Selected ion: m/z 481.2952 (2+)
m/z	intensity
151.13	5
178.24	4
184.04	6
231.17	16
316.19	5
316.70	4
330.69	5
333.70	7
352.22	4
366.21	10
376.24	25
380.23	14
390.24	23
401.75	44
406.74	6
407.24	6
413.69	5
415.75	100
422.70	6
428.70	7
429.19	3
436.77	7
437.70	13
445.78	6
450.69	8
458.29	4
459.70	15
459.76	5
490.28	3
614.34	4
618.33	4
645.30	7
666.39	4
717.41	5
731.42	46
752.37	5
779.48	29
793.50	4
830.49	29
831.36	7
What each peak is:
231.17: y2
793.50: y7
445.78: y8^2
490.28: b5
618.33: b6
731.42: b7
366.21: b7^2
830.49: b8
415.75: b8^2
406.74: b8-18^2
407.24: b8-17^2
Rank 1: APAIHQIVL - 99%
Modifications: none
Molecular formula: C45H76N12O11
Theoretical neutral mass: 960.5757 Da
Bonds covered: 6 of 8
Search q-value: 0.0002
Protein's organism: Homo sapiens
Residues the ladder does not order: A3-H5

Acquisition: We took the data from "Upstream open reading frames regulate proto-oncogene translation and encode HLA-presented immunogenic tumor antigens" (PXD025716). The sample was obtained from Homo sapiens. Sample details: material: CD34-enriched hematopoietic progenitor cells from mobilized blood; clinical group: benign (no hematological malignancy); extract: HLA class I peptides (W6/32 immunoaffinity); method: nano-LC-MS/MS, Orbitrap Fusion Lumos, CID, positive. No digest: the peptides were measured without adding a protease. The peptide ions were fragmented by CID.